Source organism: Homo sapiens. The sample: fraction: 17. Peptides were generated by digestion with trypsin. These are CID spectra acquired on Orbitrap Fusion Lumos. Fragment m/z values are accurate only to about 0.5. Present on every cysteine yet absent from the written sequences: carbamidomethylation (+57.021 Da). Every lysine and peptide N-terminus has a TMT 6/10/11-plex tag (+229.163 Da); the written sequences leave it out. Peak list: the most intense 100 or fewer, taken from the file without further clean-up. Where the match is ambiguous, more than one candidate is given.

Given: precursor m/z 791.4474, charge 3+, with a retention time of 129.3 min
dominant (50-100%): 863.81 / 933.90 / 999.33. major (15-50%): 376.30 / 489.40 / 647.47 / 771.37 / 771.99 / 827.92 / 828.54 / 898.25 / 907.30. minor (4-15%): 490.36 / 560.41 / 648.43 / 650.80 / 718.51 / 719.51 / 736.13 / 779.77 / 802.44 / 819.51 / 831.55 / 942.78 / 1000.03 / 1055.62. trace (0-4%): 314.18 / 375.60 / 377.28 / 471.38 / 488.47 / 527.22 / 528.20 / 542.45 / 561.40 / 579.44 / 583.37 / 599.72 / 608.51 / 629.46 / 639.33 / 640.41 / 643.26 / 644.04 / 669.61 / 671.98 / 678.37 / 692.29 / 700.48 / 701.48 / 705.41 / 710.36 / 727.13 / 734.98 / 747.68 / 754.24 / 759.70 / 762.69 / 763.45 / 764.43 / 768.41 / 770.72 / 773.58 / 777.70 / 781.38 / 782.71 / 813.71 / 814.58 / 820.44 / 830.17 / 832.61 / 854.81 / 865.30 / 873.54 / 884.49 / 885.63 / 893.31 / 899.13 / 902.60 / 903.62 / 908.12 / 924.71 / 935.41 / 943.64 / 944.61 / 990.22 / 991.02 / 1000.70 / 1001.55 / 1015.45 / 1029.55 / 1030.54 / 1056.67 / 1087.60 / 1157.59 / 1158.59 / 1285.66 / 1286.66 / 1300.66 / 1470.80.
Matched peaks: 376.30: y1 +K, 489.40: y2 +L, 560.41: y3 +A, 647.47: y4 +S, 718.51: y5 +A, 831.55: y6 +L, 902.60: y7 +A, 819.51: b5, 1029.55: b7 +PL, 1157.59: b8 +Q, 671.98: b10^2 +QG, 1470.80: b11 +Q, 736.13: b11^2, 771.37: b12^2 +A, 827.92: b13^2 +L, 863.81: b14^2 +A, 907.30: b15^2 +S, 942.78: b16^2 +A, 999.33: b17^2 +L, 629.46: y4-H2O, 700.48: y5-H2O, 898.25: b15-H2O^2, 933.90: b16-H2O^2, 990.22: b17-H2O^2, 377.28: y1 M+1, 490.36: y2 M+1, 561.40: y3 M+1, 648.43: y4 M+1, 701.48: y5-H2O M+1, 719.51: y5 M+1, 820.44: b5 M+1, 832.61: y6 M+1, 903.62: y7 M+1, 1158.59: b8 M+1
Peptide matches: {"IMETDPLQQGQALASALK": "near certain"}
Formula: C98[13C]8H180N24[15N]2O32S | Monoisotopic mass: 2371.3187 Da | Precursor error: +0.7 ppm | Share of listed intensity explained: 72% | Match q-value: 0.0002 | Protein: Guanine nucleotide-binding protein-like 3-like protein (GNL3L, Q9NVN8) | Protein positions: 529-546 | Precursor neutral mass: 2371.320 Da